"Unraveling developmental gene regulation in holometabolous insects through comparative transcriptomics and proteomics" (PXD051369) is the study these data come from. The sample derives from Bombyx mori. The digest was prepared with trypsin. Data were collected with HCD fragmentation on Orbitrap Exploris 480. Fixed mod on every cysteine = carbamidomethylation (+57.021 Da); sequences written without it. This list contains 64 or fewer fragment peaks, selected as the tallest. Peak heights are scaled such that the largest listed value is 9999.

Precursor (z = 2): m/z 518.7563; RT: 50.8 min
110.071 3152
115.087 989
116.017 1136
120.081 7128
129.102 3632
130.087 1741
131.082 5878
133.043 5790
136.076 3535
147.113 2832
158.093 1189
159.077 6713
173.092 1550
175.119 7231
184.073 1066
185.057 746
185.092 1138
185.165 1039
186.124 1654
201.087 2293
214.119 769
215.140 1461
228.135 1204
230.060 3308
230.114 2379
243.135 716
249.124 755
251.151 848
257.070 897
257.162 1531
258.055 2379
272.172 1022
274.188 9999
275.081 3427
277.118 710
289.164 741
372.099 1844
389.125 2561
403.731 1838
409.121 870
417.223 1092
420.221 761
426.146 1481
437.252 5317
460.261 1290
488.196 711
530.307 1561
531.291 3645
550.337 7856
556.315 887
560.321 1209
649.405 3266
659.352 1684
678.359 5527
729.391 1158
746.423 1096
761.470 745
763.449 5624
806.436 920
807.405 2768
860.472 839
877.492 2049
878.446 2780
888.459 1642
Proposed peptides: {"SAAEFAADVR": "confident"}
Elemental formula: C44H69N13O16
Backbone bonds with an ion: 6 of 9
Species: Bombyx mori
Order not fixed by the main ion series: S1-A2, A6-D8
Assigned peaks: 120.081 is imm F, 131.082 is a2+, 158.093 is y1-NH3+, 159.077 is b2+, 175.119 is y1+, 230.114 is b3+, 257.162 is y2-NH3+, 274.188 is y2+, 531.291 is y5+, 678.359 is y6+, 807.405 is y7+, 878.446 is y8+